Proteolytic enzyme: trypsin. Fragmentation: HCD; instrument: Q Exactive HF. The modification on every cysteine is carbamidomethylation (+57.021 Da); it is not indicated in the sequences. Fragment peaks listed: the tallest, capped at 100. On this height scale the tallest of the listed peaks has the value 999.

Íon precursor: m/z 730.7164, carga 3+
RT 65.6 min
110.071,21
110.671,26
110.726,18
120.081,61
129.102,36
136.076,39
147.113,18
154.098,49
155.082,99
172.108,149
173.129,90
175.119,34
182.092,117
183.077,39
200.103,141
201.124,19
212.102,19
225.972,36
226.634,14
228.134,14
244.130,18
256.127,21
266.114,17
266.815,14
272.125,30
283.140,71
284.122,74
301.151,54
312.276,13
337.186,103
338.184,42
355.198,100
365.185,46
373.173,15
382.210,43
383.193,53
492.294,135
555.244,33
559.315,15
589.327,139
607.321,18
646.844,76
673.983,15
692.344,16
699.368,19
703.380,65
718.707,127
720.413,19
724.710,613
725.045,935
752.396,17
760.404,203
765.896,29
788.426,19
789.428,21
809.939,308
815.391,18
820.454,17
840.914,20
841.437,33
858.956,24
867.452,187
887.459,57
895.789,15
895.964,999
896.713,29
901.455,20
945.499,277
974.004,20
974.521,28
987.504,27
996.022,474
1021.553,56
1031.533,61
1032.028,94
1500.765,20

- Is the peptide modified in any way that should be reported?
  Modifications to report: none.

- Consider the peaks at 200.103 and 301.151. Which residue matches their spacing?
  The gap equals 101.048 and corresponds to threonine (T), which has a residue mass of 101.048.

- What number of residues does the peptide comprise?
  20 residues long.

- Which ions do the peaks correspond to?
  - 175.119: y1+
- 492.294: y4+
- 607.321: y5+
- 1021.553: y9+
- 589.327: y10++
- 646.844: y11++
- 703.380: y12++
- 760.404: y13++
- 809.939: y14++
- 867.452: y15++
- 895.964: y16++
- 945.499: y17++
- 996.022: y18++
- 1031.533: y19++
- 200.103: b2+
- 301.151: b3+
- 887.459: y16-NH3++
- 987.504: y18-NH3++
- 182.092: b2-H2O+
- 183.077: b2-NH3+
- 283.140: b3-H2O+
- 284.122: b3-NH3+
- 382.210: b4-H2O+
- 383.193: b4-NH3+
- 555.244: b6-NH3+
- 840.914: b16-H2O++
- 172.108: a2+
- 724.710: p-H2O+++
- 725.045: p-NH3+++
- 155.082: internal PG
- 173.129: internal TV-CO
- 201.124: internal TV
- 228.134: internal NI
- 272.125: internal VGD
- 373.173: internal TVGD
- 120.081: imm. F
- 1032.028: y19++ isotope

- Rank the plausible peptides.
  #1 QATVGDVNIDRPGFLDFIGR, 99%

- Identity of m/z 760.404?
  What appears at m/z 760.404 is y13++, namely the last 13 residues (NIDRPGFLDFIGR), charge 2+.